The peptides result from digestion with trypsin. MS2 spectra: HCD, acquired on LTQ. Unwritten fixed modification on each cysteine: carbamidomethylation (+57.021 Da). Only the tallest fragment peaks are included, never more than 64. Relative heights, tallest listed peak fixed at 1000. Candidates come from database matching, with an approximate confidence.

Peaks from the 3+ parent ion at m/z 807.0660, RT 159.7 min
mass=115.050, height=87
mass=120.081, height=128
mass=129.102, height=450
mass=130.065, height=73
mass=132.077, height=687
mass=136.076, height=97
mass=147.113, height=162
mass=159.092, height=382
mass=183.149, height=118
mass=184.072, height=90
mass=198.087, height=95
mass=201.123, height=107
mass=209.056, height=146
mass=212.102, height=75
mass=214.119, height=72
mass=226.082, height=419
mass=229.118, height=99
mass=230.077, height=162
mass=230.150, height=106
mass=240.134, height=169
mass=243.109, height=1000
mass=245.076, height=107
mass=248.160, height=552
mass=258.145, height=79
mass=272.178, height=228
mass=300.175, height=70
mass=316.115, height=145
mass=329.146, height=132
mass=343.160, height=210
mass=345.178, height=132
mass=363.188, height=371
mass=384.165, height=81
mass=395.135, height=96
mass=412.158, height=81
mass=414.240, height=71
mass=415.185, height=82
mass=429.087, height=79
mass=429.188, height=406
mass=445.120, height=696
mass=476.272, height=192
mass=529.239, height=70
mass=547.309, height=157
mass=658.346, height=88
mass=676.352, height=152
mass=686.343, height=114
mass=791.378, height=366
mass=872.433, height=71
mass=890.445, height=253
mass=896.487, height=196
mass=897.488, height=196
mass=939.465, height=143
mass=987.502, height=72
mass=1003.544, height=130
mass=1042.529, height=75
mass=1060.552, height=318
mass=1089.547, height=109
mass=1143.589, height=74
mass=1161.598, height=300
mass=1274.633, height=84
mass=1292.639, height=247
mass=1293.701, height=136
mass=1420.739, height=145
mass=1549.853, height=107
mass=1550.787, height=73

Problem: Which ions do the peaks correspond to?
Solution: 147.113 [y1 +K], 248.160 [y2 +T], 363.188 [y3 +D], 476.272 [y4 +I], 547.309 [y5 +A], 676.352 [y6 +E], 791.378 [y7 +D], 890.445 [y8 +V], 1060.552 [y10 +GL], 1161.598 [y11 +T], 1292.639 [y12 +M], 1420.739 [y13 +K], 939.465 [y17^2], 243.109 [b2 +NQ], 429.188 [b3 +W], 129.102 [y1-18], 230.150 [y2-18], 345.178 [y3-18], 658.346 [y6-18], 1143.589 [y11-18], 1274.633 [y12-18], 226.082 [b2-17], 412.158 [b3-17], 201.123 [ID-28 internal], 214.119 [NV internal], 229.118 [ID internal], 230.077 [DN internal], 240.134 [EK-18 internal], 245.076 [DE internal], 258.145 [EK internal], 316.115 [DEA internal], 329.146 [DNV internal], 343.160 [IDN internal], 415.185 [VDEA internal], 529.239 [WIDN internal], 159.092 [immonium W]

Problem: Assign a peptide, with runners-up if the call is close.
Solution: NQWIDNVEKMTGLVDEAIDTK
Match probability: 99%

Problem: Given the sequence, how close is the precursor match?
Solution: A theoretical m/z of 807.0652 puts the error at +1.0 ppm.